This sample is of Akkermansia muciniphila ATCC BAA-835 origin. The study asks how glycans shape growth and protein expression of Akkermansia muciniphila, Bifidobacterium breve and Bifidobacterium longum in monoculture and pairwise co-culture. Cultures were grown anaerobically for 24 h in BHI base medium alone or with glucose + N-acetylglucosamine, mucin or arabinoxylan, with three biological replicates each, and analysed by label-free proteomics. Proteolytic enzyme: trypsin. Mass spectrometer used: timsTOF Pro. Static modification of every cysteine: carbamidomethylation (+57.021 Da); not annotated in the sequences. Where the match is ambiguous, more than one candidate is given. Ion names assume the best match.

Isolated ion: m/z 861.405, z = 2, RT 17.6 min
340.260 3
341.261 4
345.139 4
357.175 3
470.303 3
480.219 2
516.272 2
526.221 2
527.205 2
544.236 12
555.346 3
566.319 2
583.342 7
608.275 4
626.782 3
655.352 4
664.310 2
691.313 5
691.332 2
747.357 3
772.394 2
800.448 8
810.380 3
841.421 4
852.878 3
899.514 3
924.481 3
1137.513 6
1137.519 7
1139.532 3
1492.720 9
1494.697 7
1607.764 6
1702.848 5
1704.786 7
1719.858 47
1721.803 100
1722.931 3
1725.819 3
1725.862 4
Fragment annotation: b4+ = 480.219, b5+ = 608.275, y5+ = 655.352, y7+ = 841.421, prec-NH3++ = 852.878, y12+ = 1492.720, y13+ = 1607.764, prec+ = 1721.803
Top hit: NDLHQCIADAVYFR
Match probability: 0.90
Chemical formula: C75H112N22O23S
Calculated mass: 1720.7991 Da
Backbone bonds with an ion: 6 of 13
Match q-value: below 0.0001
Protein: DUF362 domain-containing protein (Amuc_0961, B2UQQ8)
Species: Akkermansia muciniphila
Probable co-eluting peptide: LLLENPETFM(+15.99)GQSPK/2 at m/z 860.43, with b3+ = 340.260, y5+ = 516.272, b5+ = 583.342, y7+ = 810.380, y10+ = 1137.519